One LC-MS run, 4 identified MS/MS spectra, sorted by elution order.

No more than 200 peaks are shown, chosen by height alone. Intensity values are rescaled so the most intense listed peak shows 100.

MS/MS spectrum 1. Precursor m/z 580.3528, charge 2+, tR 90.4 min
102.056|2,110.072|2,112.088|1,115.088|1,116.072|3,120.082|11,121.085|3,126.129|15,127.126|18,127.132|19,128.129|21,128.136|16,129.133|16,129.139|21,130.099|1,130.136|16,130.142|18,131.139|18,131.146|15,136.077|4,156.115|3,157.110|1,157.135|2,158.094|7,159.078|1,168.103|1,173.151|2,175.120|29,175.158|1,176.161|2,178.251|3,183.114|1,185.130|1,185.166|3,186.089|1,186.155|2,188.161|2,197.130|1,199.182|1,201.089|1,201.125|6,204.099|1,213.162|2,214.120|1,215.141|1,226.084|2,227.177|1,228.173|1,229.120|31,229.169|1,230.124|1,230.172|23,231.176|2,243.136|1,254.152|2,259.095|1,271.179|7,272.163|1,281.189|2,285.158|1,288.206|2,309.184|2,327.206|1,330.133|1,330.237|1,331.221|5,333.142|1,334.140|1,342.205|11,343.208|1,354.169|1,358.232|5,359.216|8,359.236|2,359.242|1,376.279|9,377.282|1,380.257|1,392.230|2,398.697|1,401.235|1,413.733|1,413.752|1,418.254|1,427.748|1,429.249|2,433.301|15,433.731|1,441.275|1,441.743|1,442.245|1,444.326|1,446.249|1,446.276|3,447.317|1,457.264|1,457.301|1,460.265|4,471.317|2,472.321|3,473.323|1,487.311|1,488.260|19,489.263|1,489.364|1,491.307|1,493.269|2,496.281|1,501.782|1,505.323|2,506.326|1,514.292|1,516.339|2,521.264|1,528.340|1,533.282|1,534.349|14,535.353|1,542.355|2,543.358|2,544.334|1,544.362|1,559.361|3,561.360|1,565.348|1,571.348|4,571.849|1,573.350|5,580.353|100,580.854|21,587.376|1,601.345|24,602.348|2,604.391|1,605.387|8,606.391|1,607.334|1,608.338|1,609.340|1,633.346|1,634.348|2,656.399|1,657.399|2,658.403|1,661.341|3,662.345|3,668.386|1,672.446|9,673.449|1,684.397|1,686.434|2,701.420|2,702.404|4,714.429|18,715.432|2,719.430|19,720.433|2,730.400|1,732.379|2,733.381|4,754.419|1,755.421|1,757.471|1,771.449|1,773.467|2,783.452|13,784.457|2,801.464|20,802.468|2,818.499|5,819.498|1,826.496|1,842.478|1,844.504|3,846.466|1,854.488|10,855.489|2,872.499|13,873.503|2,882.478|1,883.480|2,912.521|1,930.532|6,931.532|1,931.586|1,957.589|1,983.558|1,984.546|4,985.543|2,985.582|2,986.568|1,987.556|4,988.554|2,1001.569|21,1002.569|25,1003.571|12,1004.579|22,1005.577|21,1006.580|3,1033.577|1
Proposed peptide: [TMT6plex]-EELLSALR
Confidence in the match: 99%
Theoretical neutral mass: 1158.6811 Da; Precursor mass error: +8.5 ppm; Residues the ladder does not order: none
Annotated peaks:
102.056 → imm E
112.088 → imm R-NH3
126.129 → tag reporter
127.126 → tag reporter
127.132 → tag reporter
128.129 → tag reporter
128.136 → tag reporter
129.133 → tag reporter
129.139 → tag reporter
130.136 → tag reporter
130.142 → tag reporter
131.139 → tag reporter
131.146 → tag reporter
157.110 → y1-H2O+
158.094 → y1-NH3+
175.120 → y1+
230.172 → intact tag
231.176 → intact tag M+1
254.152 → internal LSA-H2O
271.179 → y2-NH3+
272.163 → internal LSA
288.206 → y2+
331.221 → a1+
359.216 → b1+
359.242 → y3+
429.249 → y4-NH3+
446.276 → y4+
460.265 → a2+
488.260 → b2+
489.263 → b2+ M+1
559.361 → y5+
571.348 → prec-H2O++
571.849 → prec-H2O++ M+1
573.350 → a3+
580.353 → prec++
580.854 → prec++ M+1
601.345 → b3+
602.348 → b3+ M+1
672.446 → y6+
673.449 → y6+ M+1
686.434 → a4+
714.429 → b4+
715.432 → b4+ M+1
773.467 → a5+
783.452 → b5-H2O+
784.457 → b5-H2O+ M+1
801.464 → b5+
802.468 → b5+ M+1
844.504 → a6+
854.488 → b6-H2O+
855.489 → b6-H2O+ M+1
872.499 → b6+
873.503 → b6+ M+1
957.589 → a7+
985.582 → b7+

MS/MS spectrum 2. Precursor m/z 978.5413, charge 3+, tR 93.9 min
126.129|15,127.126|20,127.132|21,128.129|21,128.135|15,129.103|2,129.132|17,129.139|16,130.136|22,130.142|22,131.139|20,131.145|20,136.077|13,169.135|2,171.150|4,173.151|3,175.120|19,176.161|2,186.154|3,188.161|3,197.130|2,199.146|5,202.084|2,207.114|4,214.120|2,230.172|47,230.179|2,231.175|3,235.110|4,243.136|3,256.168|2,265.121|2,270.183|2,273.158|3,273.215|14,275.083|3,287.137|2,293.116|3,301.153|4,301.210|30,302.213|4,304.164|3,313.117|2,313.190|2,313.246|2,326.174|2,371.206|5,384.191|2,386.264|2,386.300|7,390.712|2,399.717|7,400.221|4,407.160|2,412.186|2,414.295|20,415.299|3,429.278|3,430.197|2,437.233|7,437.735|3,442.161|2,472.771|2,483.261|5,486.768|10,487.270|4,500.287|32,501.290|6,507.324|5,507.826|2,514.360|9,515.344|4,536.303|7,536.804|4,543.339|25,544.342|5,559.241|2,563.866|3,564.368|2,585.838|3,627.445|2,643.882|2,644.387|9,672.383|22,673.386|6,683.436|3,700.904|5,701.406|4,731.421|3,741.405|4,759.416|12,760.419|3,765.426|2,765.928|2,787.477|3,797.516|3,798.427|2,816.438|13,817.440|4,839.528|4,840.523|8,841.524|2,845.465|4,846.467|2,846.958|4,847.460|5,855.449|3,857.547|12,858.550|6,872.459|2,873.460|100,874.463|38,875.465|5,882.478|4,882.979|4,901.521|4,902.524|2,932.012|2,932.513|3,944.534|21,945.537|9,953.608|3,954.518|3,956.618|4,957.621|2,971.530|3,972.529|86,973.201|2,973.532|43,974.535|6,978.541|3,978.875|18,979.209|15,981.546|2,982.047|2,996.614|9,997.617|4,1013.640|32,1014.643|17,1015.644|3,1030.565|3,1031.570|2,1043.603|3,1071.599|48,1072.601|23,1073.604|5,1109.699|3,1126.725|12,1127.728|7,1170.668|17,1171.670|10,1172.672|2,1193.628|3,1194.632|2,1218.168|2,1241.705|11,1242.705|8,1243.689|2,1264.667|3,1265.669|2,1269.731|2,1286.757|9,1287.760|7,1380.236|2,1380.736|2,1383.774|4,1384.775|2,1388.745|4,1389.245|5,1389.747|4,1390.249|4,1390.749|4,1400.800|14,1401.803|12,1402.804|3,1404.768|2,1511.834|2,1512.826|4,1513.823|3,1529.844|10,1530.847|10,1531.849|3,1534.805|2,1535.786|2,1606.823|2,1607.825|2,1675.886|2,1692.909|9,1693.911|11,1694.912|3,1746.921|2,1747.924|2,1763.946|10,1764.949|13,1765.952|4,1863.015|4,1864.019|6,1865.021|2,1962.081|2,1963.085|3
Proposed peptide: [TMT6plex]-AIEESGGVVVAYENC[Carbamidomethyl]IGVK[TMT6plex]PVER
Confidence in the match: 99%
Theoretical neutral mass: 2932.5734 Da; Precursor mass error: +9.8 ppm; Residues the ladder does not order: P20-V21
Annotated peaks:
126.129 → tag reporter
127.126 → tag reporter
127.132 → tag reporter
128.129 → tag reporter
128.135 → tag reporter
129.132 → tag reporter
129.139 → tag reporter
130.136 → tag reporter
130.142 → tag reporter
131.139 → tag reporter
131.145 → tag reporter
136.077 → imm Y
169.135 → internal PV-CO
171.150 → internal VV-CO
175.120 → y1+
197.130 → internal PV
199.146 → internal VV
202.084 → internal SGG
207.114 → internal AY-CO
214.120 → internal GGV
230.172 → intact tag
231.175 → intact tag M+1
235.110 → internal AY
243.136 → internal IE
256.168 → internal GVV
265.121 → internal YE-CO
270.183 → internal VVA
273.215 → a1+
275.083 → internal NC[Carbamidomethyl]
287.137 → y2-NH3+
293.116 → internal YE
301.153 → internal SGGV
301.210 → b1+
302.213 → b1+ M+1
304.164 → y2+
313.190 → internal GGVV
326.174 → internal PVE
386.300 → a2+
407.160 → internal YEN
414.295 → b2+
415.299 → b2+ M+1
429.278 → y5++
483.261 → y4-NH3+
500.287 → y4+
501.290 → y4+ M+1
507.324 → y7++
507.826 → y7++ M+1
514.360 → internal GVK[TMT6plex]
515.344 → a3+
543.339 → b3+
544.342 → b3+ M+1
563.866 → y8++
564.368 → y8++ M+1
627.445 → internal IGVK[TMT6plex]
643.882 → y9++
644.387 → a4+
672.383 → b4+
673.386 → b4+ M+1
683.436 → internal K[TMT6plex]PVE
700.904 → y10++
701.406 → y10++ M+1
731.421 → a5+
741.405 → b5-H2O+
759.416 → b5+
760.419 → b5+ M+1
765.426 → y11++
765.928 → y11++ M+1
798.427 → b6-H2O+
816.438 → b6+
817.440 → b6+ M+1
840.523 → y5-NH3+
841.524 → y5-NH3+ M+1
845.465 → a7+
846.467 → a7+ M+1
846.958 → y12++
847.460 → y12++ M+1
855.449 → b7-H2O+
857.547 → y5+
858.550 → y5+ M+1
873.460 → b7+
874.463 → b7+ M+1
875.465 → b7+ M+2
882.478 → y13++
882.979 → y13++ M+1
932.012 → y14++
932.513 → y14++ M+1
944.534 → a8+
945.537 → a8+ M+1
954.518 → b8-H2O+
956.618 → y6+
957.621 → y6+ M+1
972.529 → b8+
973.532 → b8+ M+1
974.535 → b8+ M+2
978.541 → prec+++
981.546 → y15++
982.047 → y15++ M+1
996.614 → y7-NH3+
997.617 → y7-NH3+ M+1
1013.640 → y7+
1014.643 → y7+ M+1
1015.644 → y7+ M+2
1043.603 → a9+
1071.599 → b9+
1072.601 → b9+ M+1
1073.604 → b9+ M+2
1109.699 → y8-NH3+
1126.725 → y8+
1127.728 → y8+ M+1
1170.668 → b10+
1171.670 → b10+ M+1
1172.672 → b10+ M+2
1241.705 → b11+
1242.705 → b11+ M+1
1269.731 → y9-NH3+
1286.757 → y9+
1287.760 → y9+ M+1
1383.774 → y10-NH3+
1384.775 → y10-NH3+ M+1
1400.800 → y10+
1401.803 → y10+ M+1
1402.804 → y10+ M+2
1404.768 → b12+
1511.834 → y11-H2O+
1512.826 → y11-NH3+
1513.823 → y11-NH3+ M+1
1529.844 → y11+
1530.847 → y11+ M+1
1531.849 → y11+ M+2
1675.886 → y12-NH3+
1692.909 → y12+
1693.911 → y12+ M+1
1694.912 → y12+ M+2
1746.921 → y13-NH3+
1747.924 → y13-NH3+ M+1
1763.946 → y13+
1764.949 → y13+ M+1
1765.952 → y13+ M+2
1863.015 → y14+
1864.019 → y14+ M+1
1865.021 → y14+ M+2
1962.081 → y15+
1963.085 → y15+ M+1

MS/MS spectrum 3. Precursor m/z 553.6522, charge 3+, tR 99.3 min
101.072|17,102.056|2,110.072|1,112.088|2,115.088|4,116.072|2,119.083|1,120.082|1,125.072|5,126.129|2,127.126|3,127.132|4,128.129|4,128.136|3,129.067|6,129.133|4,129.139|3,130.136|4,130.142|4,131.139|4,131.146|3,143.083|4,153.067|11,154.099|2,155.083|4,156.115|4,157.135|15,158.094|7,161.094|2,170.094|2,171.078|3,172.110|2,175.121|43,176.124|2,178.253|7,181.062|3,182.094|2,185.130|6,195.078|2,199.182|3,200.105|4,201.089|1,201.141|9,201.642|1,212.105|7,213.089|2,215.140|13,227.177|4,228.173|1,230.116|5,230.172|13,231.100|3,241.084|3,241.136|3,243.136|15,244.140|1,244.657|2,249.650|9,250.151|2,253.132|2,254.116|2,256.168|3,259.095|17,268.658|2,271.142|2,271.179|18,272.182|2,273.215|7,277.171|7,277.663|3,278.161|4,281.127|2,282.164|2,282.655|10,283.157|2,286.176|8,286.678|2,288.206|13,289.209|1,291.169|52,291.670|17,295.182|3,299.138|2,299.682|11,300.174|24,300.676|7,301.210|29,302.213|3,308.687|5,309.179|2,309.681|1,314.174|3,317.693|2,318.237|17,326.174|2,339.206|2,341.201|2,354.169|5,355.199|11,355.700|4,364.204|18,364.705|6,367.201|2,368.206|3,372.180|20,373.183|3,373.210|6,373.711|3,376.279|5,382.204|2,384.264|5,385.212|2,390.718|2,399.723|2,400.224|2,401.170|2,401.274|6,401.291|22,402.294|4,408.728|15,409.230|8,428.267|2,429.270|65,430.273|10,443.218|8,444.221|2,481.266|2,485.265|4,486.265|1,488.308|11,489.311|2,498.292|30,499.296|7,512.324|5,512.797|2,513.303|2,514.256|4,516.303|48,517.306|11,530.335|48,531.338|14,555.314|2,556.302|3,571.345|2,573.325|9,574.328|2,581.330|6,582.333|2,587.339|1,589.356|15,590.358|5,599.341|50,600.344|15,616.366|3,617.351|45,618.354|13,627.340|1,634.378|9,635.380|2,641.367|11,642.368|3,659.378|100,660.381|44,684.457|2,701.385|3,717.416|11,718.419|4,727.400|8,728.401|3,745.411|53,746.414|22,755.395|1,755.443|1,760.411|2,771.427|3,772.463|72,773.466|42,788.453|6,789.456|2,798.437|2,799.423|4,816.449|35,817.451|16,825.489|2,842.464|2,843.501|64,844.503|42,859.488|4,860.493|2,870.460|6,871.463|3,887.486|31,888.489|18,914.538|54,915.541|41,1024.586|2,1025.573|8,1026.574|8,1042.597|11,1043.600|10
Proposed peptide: [TMT6plex]-AQSTQAAIEEILR
Confidence in the match: 99%
Theoretical neutral mass: 1657.9202 Da; Precursor mass error: +8.8 ppm; Residues the ladder does not order: none
Annotated peaks:
101.072 → imm Q
102.056 → imm E
112.088 → imm R-NH3
115.088 → internal AA-CO
126.129 → tag reporter
127.126 → tag reporter
127.132 → tag reporter
128.129 → tag reporter
128.136 → tag reporter
129.133 → tag reporter
129.139 → tag reporter
130.136 → tag reporter
130.142 → tag reporter
131.139 → tag reporter
131.146 → tag reporter
143.083 → internal AA
157.135 → internal AI-CO
158.094 → y1-NH3+
172.110 → internal QA-CO
175.121 → y1+
176.124 → y1+ M+1
185.130 → internal AI
199.182 → internal IL-CO
200.105 → internal QA
212.105 → internal TQ-H2O
215.140 → internal IE-CO
227.177 → internal IL
230.116 → internal TQ
230.172 → intact tag
231.100 → internal EE-CO
241.084 → internal EE-H2O
243.136 → internal IE
244.140 → internal IE M+1
256.168 → internal AAI
259.095 → internal EE
271.142 → internal QAA
271.179 → y2-NH3+
272.182 → y2-NH3+ M+1
273.215 → a1+
288.206 → y2+
289.209 → y2+ M+1
301.210 → b1+
302.213 → b1+ M+1
314.174 → internal AIE
354.169 → internal IEE-H2O
372.180 → internal IEE
373.183 → internal IEE M+1
384.264 → y3-NH3+
385.212 → internal AAIE
401.274 → a2+
401.291 → y3+
402.294 → y3+ M+1
429.270 → b2+
430.273 → b2+ M+1
443.218 → internal AIEE
444.221 → internal AIEE M+1
485.265 → internal IEEI
486.265 → internal IEEI M+1
488.308 → a3+
489.311 → a3+ M+1
498.292 → b3-H2O+
499.296 → b3-H2O+ M+1
512.324 → y4-H2O+
512.797 → y9-H2O++
513.303 → y4-NH3+
516.303 → b3+
517.306 → b3+ M+1
530.335 → y4+
531.338 → y4+ M+1
589.356 → a4+
590.358 → a4+ M+1
599.341 → b4-H2O+
600.344 → b4-H2O+ M+1
617.351 → b4+
618.354 → b4+ M+1
641.367 → y5-H2O+
642.368 → y5-H2O+ M+1
659.378 → y5+
660.381 → y5+ M+1
717.416 → a5+
718.419 → a5+ M+1
727.400 → b5-H2O+
728.401 → b5-H2O+ M+1
745.411 → b5+
746.414 → b5+ M+1
755.443 → y6-NH3+
772.463 → y6+
773.466 → y6+ M+1
788.453 → a6+
789.456 → a6+ M+1
798.437 → b6-H2O+
799.423 → b6-NH3+
816.449 → b6+
817.451 → b6+ M+1
825.489 → y7-H2O+
843.501 → y7+
844.503 → y7+ M+1
859.488 → a7+
860.493 → a7+ M+1
870.460 → b7-NH3+
871.463 → b7-NH3+ M+1
887.486 → b7+
888.489 → b7+ M+1
914.538 → y8+
915.541 → y8+ M+1
1024.586 → y9-H2O+
1025.573 → y9-NH3+
1026.574 → y9-NH3+ M+1
1042.597 → y9+
1043.600 → y9+ M+1

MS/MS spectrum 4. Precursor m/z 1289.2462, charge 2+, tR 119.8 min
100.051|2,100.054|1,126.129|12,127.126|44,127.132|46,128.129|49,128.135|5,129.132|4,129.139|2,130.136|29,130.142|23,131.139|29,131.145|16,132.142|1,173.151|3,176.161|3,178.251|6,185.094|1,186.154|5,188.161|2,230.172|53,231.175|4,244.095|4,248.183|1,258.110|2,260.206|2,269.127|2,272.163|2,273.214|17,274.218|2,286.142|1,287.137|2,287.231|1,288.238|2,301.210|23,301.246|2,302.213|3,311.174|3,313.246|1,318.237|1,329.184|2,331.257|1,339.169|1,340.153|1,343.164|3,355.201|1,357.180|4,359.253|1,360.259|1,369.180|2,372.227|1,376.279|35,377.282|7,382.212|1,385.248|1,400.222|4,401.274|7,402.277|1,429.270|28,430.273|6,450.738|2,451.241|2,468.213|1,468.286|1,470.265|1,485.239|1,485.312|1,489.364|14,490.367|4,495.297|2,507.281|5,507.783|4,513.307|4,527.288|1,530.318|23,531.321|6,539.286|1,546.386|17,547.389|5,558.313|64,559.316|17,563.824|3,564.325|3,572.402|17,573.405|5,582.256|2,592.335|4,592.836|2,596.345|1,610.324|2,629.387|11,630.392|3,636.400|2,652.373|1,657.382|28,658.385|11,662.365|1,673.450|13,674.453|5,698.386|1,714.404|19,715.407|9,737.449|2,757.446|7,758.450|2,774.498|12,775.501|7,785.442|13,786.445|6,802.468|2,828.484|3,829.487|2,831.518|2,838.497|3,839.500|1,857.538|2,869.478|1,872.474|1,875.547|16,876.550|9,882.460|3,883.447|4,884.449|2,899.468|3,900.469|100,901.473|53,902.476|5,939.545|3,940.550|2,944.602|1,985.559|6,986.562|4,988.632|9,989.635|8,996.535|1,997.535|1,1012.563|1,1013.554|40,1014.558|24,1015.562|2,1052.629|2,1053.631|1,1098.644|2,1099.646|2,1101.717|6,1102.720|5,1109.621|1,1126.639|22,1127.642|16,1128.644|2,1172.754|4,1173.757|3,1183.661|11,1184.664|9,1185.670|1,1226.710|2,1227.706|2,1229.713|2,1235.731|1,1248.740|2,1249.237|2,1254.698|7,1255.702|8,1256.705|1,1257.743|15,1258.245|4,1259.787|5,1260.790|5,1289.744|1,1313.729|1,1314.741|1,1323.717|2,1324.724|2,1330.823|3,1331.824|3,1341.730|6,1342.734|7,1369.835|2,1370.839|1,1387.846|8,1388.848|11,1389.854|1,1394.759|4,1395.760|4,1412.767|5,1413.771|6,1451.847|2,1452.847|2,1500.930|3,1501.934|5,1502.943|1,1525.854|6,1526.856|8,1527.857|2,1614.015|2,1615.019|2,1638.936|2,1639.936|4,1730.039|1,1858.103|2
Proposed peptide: [TMT6plex]-AQEVGADIIGASALLTTTM[Oxidation]IK[TMT6plex]
Confidence in the match: 99%
Theoretical neutral mass: 2576.4501 Da; Precursor mass error: +10.8 ppm; Residues the ladder does not order: none
Annotated peaks:
126.129 → tag reporter
127.126 → tag reporter
127.132 → tag reporter
128.129 → tag reporter
128.135 → tag reporter
129.132 → tag reporter
129.139 → tag reporter
130.136 → tag reporter
130.142 → tag reporter
131.139 → tag reporter
131.145 → tag reporter
132.142 → tag reporter M+1
230.172 → intact tag
231.175 → intact tag M+1
244.095 → internal GAD
258.110 → internal QE
272.163 → internal SAL
273.214 → a1+
274.218 → a1+ M+1
286.142 → internal EVG
287.137 → internal GASA
301.210 → b1+
302.213 → b1+ M+1
329.184 → internal IGAS
339.169 → internal QEV-H2O
343.164 → internal VGAD
357.180 → internal QEV
359.253 → y1-NH3+
376.279 → y1+
377.282 → y1+ M+1
385.248 → internal SALL
401.274 → a2+
402.277 → a2+ M+1
429.270 → b2+
430.273 → b2+ M+1
489.364 → y2+
490.367 → y2+ M+1
530.318 → a3+
531.321 → a3+ M+1
558.313 → b3+
559.316 → b3+ M+1
572.402 → y3-CH4SO+
573.405 → y3-CH4SO+ M+1
629.387 → a4+
630.392 → a4+ M+1
636.400 → y3+
657.382 → b4+
658.385 → b4+ M+1
673.450 → y4-CH4SO+
674.453 → y4-CH4SO+ M+1
714.404 → b5+
715.407 → b5+ M+1
737.449 → y4+
757.446 → a6+
758.450 → a6+ M+1
774.498 → y5-CH4SO+
775.501 → y5-CH4SO+ M+1
785.442 → b6+
786.445 → b6+ M+1
838.497 → y5+
839.500 → y5+ M+1
872.474 → a7+
875.547 → y6-CH4SO+
876.550 → y6-CH4SO+ M+1
882.460 → b7-H2O+
883.447 → b7-NH3+
884.449 → b7-NH3+ M+1
900.469 → b7+
901.473 → b7+ M+1
902.476 → b7+ M+2
939.545 → y6+
940.550 → y6+ M+1
985.559 → a8+
986.562 → a8+ M+1
988.632 → y7-CH4SO+
989.635 → y7-CH4SO+ M+1
996.535 → b8-NH3+
997.535 → b8-NH3+ M+1
1013.554 → b8+
1014.558 → b8+ M+1
1015.562 → b8+ M+2
1052.629 → y7+
1053.631 → y7+ M+1
1098.644 → a9+
1099.646 → a9+ M+1
1101.717 → y8-CH4SO+
1102.720 → y8-CH4SO+ M+1
1109.621 → b9-NH3+
1126.639 → b9+
1127.642 → b9+ M+1
1128.644 → b9+ M+2
1172.754 → y9-CH4SO+
1173.757 → y9-CH4SO+ M+1
1183.661 → b10+
1184.664 → b10+ M+1
1185.670 → b10+ M+2
1226.710 → a11+
1227.706 → a11+ M+1
1254.698 → b11+
1255.702 → b11+ M+1
1256.705 → b11+ M+2
1259.787 → y10-CH4SO+
1260.790 → y10-CH4SO+ M+1
1313.729 → a12+
1314.741 → a12+ M+1
1323.717 → b12-H2O+
1324.724 → b12-H2O+ M+1
1330.823 → y11-CH4SO+
1331.824 → y11-CH4SO+ M+1
1341.730 → b12+
1342.734 → b12+ M+1
1387.846 → y12-CH4SO+
1388.848 → y12-CH4SO+ M+1
1389.854 → y12-CH4SO+ M+2
1394.759 → b13-H2O+
1395.760 → b13-H2O+ M+1
1412.767 → b13+
1413.771 → b13+ M+1
1451.847 → y12+
1452.847 → y12+ M+1
1500.930 → y13-CH4SO+
1501.934 → y13-CH4SO+ M+1
1502.943 → y13-CH4SO+ M+2
1525.854 → b14+
1526.856 → b14+ M+1
1527.857 → b14+ M+2
1614.015 → y14-CH4SO+
1615.019 → y14-CH4SO+ M+1
1638.936 → b15+

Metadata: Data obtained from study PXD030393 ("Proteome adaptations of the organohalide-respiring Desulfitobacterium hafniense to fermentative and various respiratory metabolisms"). Organism(s): Desulfitobacterium hafniense DCB-2. The sample: strain: DCB-2; material: cells; extract: OFF-Gel peptide fraction; fraction: 02. The protease used was trypsin. For these measurements the instrument was Orbitrap Fusion Lumos and fragmentation was done by HCD.